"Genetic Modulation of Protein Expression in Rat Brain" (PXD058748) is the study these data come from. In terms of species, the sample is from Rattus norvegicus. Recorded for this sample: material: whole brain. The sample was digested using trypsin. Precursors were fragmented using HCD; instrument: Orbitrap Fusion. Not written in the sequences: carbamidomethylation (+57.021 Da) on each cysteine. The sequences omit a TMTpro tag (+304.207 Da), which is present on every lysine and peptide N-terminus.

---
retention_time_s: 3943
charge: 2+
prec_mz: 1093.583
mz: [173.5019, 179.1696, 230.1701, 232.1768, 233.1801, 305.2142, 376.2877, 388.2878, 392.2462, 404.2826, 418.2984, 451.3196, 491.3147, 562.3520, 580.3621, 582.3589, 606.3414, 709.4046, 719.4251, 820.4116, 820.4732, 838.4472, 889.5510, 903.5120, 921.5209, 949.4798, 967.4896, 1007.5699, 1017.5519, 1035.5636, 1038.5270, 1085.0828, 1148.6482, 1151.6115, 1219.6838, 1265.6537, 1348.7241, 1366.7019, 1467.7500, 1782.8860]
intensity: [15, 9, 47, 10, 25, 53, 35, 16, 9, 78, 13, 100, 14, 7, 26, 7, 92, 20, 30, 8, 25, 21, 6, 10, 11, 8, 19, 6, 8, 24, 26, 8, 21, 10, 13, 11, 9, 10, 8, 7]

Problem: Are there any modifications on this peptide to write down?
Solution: The answer is no.

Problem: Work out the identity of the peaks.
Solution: 305.2142 is intact tag; 376.2877 is a1; 404.2826 is b1; 451.3196 is y1; 491.3147 is b2; 562.3520 is y2-H2O; 580.3621 is y2; 606.3414 is b3; 709.4046 is y3; 719.4251 is b4; 820.4732 is b5; 838.4472 is y4; 903.5120 is b6-H2O; 921.5209 is b6; 949.4798 is y5-H2O; 967.4896 is y5; 1007.5699 is a7; 1017.5519 is b7-H2O; 1035.5636 is b7; 1038.5270 is y6; 1085.0828 is precursor-NH3++; 1148.6482 is b8; 1151.6115 is y7; 1219.6838 is b9; 1265.6537 is y8; 1348.7241 is b10; 1366.7019 is y9; 1467.7500 is y10; 1782.8860 is y13

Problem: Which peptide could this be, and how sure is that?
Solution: VSDLTTNLAEEEEK - confident, 99%